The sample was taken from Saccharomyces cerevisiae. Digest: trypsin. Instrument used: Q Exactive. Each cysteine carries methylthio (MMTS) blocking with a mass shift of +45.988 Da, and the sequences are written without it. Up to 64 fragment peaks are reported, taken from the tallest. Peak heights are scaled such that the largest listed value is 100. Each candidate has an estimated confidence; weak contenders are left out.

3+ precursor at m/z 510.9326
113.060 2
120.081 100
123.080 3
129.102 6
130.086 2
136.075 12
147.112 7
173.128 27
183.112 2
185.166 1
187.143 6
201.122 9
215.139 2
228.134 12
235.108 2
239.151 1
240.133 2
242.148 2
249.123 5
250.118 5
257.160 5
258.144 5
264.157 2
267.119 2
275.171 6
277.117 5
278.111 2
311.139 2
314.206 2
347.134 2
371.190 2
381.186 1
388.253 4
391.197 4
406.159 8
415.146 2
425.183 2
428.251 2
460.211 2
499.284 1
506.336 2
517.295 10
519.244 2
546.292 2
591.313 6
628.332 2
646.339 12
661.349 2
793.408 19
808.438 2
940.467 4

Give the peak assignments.
120.081 [Imm-F]; 129.102 [y1-H2O]; 130.086 [y1-NH3]; 136.075 [Imm-Y]; 147.112 [y1]; 173.128 [a2]; 183.112 [b2-H2O]; 201.122 [b2]; 228.134 [int IN]; 242.148 [int LQ]; 249.123 [int FE-CO]; 250.118 [int NY-CO]; 257.160 [y2-H2O]; 258.144 [y2-NH3]; 275.171 [y2]; 277.117 [int FE]; 278.111 [int NY]; 311.139 [int YF]; 314.206 [b3]; 371.190 [int ELQ]; 388.253 [y3]; 391.197 [int INY]; 406.159 [int FEE]; 425.183 [int NYF]; 428.251 [b4]; 499.284 [y4-H2O]; 517.295 [y4]; 519.244 [int FEEL]; 591.313 [b5]; 628.332 [y5-H2O]; 646.339 [y5]; 793.408 [y6]; 940.467 [y7]

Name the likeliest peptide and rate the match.
SIINYFFEELQK
ID confidence: 0.99

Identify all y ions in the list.
y1, y2, y3, y4, y5, y6 and y7.

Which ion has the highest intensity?
The signal at m/z 120.081 corresponds to Imm-F, namely the immonium ion of phenylalanine.

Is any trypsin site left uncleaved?
None were missed.

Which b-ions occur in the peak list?
b2, b3, b4 and b5.